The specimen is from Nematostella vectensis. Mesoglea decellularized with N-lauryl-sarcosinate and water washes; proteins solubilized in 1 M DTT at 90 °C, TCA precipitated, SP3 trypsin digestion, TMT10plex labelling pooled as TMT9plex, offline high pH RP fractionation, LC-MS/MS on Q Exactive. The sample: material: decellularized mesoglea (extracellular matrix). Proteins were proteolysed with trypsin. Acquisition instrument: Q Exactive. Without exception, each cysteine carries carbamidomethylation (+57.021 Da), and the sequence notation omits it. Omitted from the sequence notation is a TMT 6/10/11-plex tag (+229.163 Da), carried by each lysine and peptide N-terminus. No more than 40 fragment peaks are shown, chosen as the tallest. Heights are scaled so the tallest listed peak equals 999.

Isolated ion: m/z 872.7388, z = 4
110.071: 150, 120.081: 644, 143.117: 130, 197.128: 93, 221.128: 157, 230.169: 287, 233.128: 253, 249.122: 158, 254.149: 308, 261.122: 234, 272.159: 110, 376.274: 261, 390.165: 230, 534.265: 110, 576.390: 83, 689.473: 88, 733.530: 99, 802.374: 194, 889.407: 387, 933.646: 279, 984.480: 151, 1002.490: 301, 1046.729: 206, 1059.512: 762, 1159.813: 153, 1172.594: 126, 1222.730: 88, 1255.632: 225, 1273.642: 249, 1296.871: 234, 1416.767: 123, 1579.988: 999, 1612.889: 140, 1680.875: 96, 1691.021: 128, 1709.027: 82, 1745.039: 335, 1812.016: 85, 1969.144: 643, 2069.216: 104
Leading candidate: INDDDSLGITFVPYEPGEHLISIKK (0.99)
Modified residues: only the fixed ones
Formula: C151[13C]12H258N33[15N]3O47
Mass error: +1.2 ppm
Intensity explained: 87%
Bonds covered: 15 of 24
Precursor neutral mass: 3486.926 Da
Order not fixed by the main ion series: I1-D5, F11-V12, P13-Y14, P16-E18, S22-I23
Ion assignments:
110.071: 150 [imm. H], 120.081: 644 [imm. F], 143.117: 130 [?], 197.128: 93 [int. VP], 221.128: 157 [int. TF-CO], 230.169: 287 [tag ion], 233.128: 253 [int. PY-CO], 249.122: 158 [int. TF], 254.149: 308 [int. GIT-H2O], 261.122: 234 [int. PY], 272.159: 110 [int. GIT], 376.274: 261 [y(1)+], 390.165: 230 [int. PYE], 534.265: 110 [int. PGEHL], 576.390: 83 [?], 689.473: 88 [?], 733.530: 99 [y(2)+], 802.374: 194 [b(5)+], 889.407: 387 [b(6)+], 933.646: 279 [y(4)+], 984.480: 151 [b(7)-H2O+], 1002.490: 301 [b(7)+], 1046.729: 206 [y(5)+], 1059.512: 762 [b(8)+], 1159.813: 153 [y(6)+], 1172.594: 126 [b(9)+], 1222.730: 88 [?], 1255.632: 225 [b(10)-H2O+], 1273.642: 249 [b(10)+], 1296.871: 234 [y(7)+], 1416.767: 123 [?], 1579.988: 999 [y(10)+], 1612.889: 140 [?], 1680.875: 96 [?], 1691.021: 128 [y(11)-H2O+], 1709.027: 82 [y(11)+], 1745.039: 335 [?], 1812.016: 85 [?], 1969.144: 643 [y(13)+], 2069.216: 104 [?]